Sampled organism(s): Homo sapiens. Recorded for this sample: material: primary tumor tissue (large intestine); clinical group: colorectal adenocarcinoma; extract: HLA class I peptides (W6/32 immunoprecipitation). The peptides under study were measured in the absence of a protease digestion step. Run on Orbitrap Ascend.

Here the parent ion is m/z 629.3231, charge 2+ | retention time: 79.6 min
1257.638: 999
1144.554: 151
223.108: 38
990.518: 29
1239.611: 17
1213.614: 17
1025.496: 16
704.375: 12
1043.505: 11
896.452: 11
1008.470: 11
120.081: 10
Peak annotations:
120.08 imm(F)
223.11 a2
704.38 y5
896.45 b6
990.52 y7-NH3
1008.47 b7-NH3
1025.50 b7
1257.64 precursor
Hits:
* SYFRWRETL (confidence 90%)
Modifications: none; Monoisotopic mass: 1256.6302 Da; Mass error: +1.1 ppm; Matched intensity: 85%; Bonds covered: 3 of 8